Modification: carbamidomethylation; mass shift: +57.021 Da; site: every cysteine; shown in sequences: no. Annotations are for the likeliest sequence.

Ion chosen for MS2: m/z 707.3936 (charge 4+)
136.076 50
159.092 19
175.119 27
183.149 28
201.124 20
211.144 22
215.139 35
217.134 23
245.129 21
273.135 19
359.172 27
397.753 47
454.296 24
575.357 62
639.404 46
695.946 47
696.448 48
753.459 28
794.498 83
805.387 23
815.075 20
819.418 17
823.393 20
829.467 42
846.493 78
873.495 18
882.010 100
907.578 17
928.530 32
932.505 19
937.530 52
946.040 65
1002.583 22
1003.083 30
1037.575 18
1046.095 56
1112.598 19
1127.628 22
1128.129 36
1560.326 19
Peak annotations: 175.119 is y1 | 794.498 is y7 | 397.753 is y7(2+) | 907.578 is y8 | 454.296 is y8(2+) | 575.357 is y10(2+) | 639.404 is y11(2+) | 695.946 is y12(2+) | 753.459 is y13(2+) | 846.493 is y15(2+) | 882.010 is y16(2+) | 946.040 is y17(2+) | 1002.583 is y18(2+) | 1046.095 is y19(2+) | 1127.628 is y20(2+) | 211.144 is b2 | 823.393 is b7 | 873.495 is y16-NH3(2+) | 937.530 is y17-NH3(2+) | 1037.575 is y19-NH3(2+) | 805.387 is b7-H2O | 183.149 is a2 | 201.124 is int. SI | 217.134 is int. PF-CO | 245.129 is int. PF | 359.172 is int. PFN | 136.076 is immonium Y | 696.448 is y12(2+)+i | 1003.083 is y18(2+)+i | 1128.129 is y20(2+)+i
Call: LPFNTYSIQAGEDLKIEIPVIGRPR
Confidence: 99%
Modified residues: none
Monoisotopic mass: 2825.5440 Da
Precursor mass error: +0.5 ppm
Bond coverage: 14 of 24
Measured neutral mass: 2825.545 Da

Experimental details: Taxon: Homo sapiens. Sample details: clinical group: histologically normal; time: fetal; material: heart; extract: SDS-PAGE gel protein fractionation; method: gel fractionation, LTQ Orbitrap Velos; fraction: 06. The sample was digested using trypsin. The data were collected using HCD fragmentation.